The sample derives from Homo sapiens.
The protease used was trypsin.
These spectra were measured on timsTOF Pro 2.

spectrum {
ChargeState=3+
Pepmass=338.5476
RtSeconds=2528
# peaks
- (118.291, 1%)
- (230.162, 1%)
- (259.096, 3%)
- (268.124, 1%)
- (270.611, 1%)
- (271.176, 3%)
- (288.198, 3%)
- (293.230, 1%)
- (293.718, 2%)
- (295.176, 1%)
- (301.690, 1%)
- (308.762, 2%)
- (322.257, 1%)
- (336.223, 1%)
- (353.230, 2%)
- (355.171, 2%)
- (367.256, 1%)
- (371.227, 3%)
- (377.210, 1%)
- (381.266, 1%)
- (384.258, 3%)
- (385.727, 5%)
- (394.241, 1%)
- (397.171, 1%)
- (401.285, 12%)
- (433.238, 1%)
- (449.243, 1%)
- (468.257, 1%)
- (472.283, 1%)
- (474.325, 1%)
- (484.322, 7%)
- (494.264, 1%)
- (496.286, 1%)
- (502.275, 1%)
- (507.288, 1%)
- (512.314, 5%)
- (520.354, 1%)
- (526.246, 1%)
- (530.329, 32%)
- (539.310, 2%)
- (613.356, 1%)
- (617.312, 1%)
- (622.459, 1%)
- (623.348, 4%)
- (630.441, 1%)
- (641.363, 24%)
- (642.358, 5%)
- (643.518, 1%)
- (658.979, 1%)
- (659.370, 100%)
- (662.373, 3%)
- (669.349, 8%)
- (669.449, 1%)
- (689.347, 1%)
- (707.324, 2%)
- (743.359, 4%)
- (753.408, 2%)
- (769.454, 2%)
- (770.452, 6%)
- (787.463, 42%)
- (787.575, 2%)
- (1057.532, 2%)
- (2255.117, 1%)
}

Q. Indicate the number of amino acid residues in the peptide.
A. Peptide length = 8 residues.

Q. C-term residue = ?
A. Arginine, R.

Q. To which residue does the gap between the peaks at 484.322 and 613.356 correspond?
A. Between the peaks lies a gap of 129.034, matching glutamate (E), for which the residue mass is 129.043.

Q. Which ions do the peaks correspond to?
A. 288.198 (y2); 401.285 (y3); 530.329 (y4); 659.370 (y5); 787.463 (y6); 394.241 (y6^2); 484.322 (b4); 613.356 (b5); 271.176 (y2-17); 384.258 (y3-17); 512.314 (y4-18); 641.363 (y5-18); 769.454 (y6-18); 770.452 (y6-17); 385.727 (y6-17^2); 371.227 (int. IKE)

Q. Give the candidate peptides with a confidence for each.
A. LIKEELIR (confidence 98%)

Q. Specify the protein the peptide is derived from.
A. Probable ATP-dependent RNA helicase DDX46 (DDX46, Q7L014), residues 1008 to 1015; the same sequence is also encoded elsewhere (other genes: 1).

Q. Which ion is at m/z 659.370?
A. The annotation at m/z 659.370 is y5, which stands for the last 5 residues (EELIR), charge 1+.